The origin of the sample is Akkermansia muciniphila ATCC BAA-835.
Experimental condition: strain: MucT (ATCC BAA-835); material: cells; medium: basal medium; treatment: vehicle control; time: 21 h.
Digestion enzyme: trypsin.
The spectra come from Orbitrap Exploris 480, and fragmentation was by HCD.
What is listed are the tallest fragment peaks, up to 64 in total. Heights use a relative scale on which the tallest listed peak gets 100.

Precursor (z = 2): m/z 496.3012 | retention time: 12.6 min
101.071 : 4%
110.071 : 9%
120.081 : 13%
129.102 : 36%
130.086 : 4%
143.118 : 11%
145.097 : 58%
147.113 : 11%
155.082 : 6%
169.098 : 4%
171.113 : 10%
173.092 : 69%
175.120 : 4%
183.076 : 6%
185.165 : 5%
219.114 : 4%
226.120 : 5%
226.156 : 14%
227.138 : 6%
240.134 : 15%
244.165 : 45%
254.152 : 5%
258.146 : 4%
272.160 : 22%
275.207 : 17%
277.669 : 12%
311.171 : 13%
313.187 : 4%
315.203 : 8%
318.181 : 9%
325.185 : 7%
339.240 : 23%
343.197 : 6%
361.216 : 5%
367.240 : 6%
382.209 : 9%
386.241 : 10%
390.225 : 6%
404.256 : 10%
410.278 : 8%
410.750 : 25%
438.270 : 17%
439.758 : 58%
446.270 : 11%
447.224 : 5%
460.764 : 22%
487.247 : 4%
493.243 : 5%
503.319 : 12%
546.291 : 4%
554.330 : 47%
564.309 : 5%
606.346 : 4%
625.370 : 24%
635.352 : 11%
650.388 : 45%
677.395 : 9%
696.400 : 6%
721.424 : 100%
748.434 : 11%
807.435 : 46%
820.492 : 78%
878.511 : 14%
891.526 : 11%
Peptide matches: {"LVT(-18.01)AAPAAAPK": "high"}
Modified residues: dehydration on T3
Chemical formula: C46H78N12O12
Calculated monoisotopic mass: 990.5862 Da
Mass error: +1.6 ppm
Explained intensity: 36%
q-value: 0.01
Species: Akkermansia muciniphila
Residues whose order the peaks leave open: P6-A7
Labelled peaks: y1-H2O at 129.102 | y1-NH3 at 130.086 | y1 at 147.113 | a2 at 185.165 | int(T(-18.01)AA) at 226.120 | y2-H2O at 226.156 | y2-NH3 at 227.138 | int(AAP) at 240.134 | y2 at 244.165 | int(VT(-18.01)A) at 254.152 | y6^2 at 277.669 | int(AAPA) at 311.171 | y7^2 at 313.187 | y3 at 315.203 | int(VT(-18.01)AA) at 325.185 | y4 at 386.241 | y9^2 at 390.225 | a5 at 410.278 | b5 at 438.270 | y10^2 at 439.758 | y6 at 554.330 | y7 at 625.370 | b8 at 677.395 | y8 at 696.400 | b9 at 748.434 | y10 at 878.511